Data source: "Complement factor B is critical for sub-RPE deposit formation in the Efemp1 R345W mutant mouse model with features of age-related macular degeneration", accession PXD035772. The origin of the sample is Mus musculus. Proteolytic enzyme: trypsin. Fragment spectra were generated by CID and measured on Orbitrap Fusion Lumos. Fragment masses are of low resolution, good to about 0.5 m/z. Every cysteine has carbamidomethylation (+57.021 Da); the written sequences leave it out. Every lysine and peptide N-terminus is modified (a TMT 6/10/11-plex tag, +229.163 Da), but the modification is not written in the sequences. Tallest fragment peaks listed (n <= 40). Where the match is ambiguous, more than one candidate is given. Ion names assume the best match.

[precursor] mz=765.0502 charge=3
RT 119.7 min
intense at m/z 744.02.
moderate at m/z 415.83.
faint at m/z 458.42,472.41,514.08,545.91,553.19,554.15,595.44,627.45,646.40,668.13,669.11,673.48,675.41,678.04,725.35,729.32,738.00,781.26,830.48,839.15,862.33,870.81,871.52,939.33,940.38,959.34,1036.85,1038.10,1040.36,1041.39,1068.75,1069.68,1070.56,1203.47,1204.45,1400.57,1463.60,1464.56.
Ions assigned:
- b4++, 415.83
- b5++, 472.41
- b6++, 545.91
- y3+, 553.19
- y3+ iso1, 554.15
- b8++, 678.04
- b4+, 830.48
- b12++, 870.81
- y7+, 939.33
- y7+ iso1, 940.38
- y8+, 1040.36
- y8+ iso1, 1041.39
- y9+, 1203.47
- y11+, 1463.60
Candidates, best first: {"KGADIM(ox)YTGTLDCW(diox)R": "90%"}
Modifications: oxidation on M6 and dioxidation on W14
Formula: C93[13C]8H159N23[15N]2O31S2
Calculated mass: 2292.1284 Da
Intensity explained: 26%
Backbone bonds with an ion: 6 of 14
Organism: Mus musculus